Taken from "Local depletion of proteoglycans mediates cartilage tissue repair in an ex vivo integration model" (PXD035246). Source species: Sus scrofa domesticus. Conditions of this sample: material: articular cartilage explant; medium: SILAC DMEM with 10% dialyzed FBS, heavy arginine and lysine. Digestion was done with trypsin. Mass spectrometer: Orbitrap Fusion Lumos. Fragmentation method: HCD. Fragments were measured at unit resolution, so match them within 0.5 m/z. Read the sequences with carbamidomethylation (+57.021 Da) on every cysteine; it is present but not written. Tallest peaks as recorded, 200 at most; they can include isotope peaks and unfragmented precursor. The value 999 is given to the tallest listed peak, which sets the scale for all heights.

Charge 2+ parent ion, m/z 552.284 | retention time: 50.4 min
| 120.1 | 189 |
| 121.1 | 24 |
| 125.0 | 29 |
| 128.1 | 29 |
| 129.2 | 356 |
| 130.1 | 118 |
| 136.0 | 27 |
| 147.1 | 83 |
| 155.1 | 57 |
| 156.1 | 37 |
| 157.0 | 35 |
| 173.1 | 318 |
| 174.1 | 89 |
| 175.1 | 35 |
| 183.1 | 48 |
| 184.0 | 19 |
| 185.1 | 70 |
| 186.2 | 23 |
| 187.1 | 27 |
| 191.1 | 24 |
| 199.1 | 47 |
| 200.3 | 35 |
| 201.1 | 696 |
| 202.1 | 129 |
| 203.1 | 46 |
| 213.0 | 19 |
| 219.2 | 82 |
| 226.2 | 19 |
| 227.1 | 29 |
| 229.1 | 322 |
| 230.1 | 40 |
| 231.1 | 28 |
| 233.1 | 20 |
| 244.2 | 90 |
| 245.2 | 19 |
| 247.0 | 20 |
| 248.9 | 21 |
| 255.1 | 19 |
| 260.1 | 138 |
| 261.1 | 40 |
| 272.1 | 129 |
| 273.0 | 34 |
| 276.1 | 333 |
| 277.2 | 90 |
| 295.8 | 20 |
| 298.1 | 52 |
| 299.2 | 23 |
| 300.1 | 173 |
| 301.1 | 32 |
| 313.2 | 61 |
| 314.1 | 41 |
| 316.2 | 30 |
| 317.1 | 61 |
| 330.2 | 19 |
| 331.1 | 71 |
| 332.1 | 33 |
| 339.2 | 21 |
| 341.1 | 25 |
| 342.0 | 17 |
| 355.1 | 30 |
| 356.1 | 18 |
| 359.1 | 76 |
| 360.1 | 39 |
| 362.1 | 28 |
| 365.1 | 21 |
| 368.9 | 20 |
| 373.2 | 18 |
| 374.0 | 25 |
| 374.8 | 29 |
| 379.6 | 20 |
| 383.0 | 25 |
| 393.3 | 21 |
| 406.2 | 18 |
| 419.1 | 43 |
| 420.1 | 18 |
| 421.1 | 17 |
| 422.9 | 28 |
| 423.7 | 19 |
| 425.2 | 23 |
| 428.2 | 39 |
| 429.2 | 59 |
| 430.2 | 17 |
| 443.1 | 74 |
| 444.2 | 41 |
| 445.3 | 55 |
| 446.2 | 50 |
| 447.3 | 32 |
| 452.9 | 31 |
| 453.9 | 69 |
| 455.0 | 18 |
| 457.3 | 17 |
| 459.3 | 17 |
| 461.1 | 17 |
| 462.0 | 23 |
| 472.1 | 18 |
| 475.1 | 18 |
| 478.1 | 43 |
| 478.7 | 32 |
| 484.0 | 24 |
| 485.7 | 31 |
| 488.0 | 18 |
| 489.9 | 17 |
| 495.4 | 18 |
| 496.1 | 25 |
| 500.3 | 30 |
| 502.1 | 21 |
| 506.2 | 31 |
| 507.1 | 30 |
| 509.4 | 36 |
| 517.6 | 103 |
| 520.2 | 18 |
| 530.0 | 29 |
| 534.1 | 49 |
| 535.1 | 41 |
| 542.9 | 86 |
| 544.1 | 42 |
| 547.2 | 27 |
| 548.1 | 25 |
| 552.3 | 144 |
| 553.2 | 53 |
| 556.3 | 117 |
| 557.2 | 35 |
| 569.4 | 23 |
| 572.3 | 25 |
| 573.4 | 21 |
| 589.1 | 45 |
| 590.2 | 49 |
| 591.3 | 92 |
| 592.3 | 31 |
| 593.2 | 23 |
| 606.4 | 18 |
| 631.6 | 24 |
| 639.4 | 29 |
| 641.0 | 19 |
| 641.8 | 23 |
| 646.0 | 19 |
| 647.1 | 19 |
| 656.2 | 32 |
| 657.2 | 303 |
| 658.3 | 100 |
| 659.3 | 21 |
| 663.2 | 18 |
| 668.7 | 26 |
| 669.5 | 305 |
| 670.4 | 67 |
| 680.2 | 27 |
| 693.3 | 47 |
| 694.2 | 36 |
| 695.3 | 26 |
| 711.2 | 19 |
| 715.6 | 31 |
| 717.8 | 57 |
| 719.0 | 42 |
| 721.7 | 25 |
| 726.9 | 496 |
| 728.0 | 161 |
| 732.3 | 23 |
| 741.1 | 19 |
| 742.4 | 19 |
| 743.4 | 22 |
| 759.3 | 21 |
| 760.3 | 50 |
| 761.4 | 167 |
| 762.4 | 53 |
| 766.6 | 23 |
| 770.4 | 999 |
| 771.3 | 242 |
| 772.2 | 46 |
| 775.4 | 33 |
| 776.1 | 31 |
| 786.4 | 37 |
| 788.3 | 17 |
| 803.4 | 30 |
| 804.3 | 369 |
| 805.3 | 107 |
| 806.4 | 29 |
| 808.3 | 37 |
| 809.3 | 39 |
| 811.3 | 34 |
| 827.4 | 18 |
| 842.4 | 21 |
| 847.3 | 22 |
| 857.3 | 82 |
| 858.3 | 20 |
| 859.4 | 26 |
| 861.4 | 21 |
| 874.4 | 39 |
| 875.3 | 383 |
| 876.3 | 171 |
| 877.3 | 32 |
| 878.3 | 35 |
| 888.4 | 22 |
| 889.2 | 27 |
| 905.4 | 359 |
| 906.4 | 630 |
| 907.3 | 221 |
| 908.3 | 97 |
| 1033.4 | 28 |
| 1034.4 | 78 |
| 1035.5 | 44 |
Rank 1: DLAFTLEER(+10.01) (confidence 0.99)
Elemental formula: C42[13C]6H76N8[15N]4O17
Share of listed intensity explained: 23%
Bond coverage: 6 of 8
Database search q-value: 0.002
Observed mass: 1102.553 Da
Peak labels: y1 (185.1), y3 (443.1), y4 (556.3), y5 (657.2), y6 (804.3), y7 (875.3), b2 (229.1), b3 (300.1), a2 (201.1), a3 (272.1), imm(F) (120.1), y4 M+1 (557.2), y5 M+1 (658.3), y6 M+1 (805.3), y7 M+1 (876.3)